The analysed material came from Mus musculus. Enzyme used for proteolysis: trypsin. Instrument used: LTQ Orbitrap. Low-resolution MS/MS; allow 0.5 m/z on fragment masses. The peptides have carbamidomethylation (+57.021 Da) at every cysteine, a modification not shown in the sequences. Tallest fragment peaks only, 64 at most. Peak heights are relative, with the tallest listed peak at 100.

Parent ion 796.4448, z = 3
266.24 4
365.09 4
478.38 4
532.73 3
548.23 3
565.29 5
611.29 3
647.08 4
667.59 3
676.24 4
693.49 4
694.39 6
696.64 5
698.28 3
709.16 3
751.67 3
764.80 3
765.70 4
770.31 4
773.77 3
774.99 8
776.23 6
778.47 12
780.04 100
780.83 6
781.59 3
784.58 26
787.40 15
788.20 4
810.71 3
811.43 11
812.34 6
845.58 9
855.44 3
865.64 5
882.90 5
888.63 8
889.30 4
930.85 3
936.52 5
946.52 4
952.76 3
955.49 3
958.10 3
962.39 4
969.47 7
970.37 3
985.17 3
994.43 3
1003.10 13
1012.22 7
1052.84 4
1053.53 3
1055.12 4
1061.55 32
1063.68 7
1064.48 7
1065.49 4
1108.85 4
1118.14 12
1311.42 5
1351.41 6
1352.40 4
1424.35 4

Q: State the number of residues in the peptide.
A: 21 residues in total.

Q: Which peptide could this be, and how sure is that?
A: LLQQQSLPQTGEQELESLVLK(+6.02), probability 99%

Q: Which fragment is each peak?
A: 266.24: y(2) | 365.09: y(3) | 478.38: y(4) | 565.29: y(5) | 611.29: b(5) | 694.39: y(6) | 698.28: b(6) | 780.04: y(14)-H2O²⁺ | 811.43: b(7) | 812.34: b(7)+i | 845.58: y(15)²⁺ | 936.52: y(8) | 955.49: b(17)²⁺ | 1003.10: b(18)-H2O²⁺ | 1061.55: b(19)²⁺ | 1064.48: y(9) | 1065.49: y(9)+i | 1118.14: b(20)²⁺

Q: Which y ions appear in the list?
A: y2, y3, y4, y5, y6, y8, y9 and y15.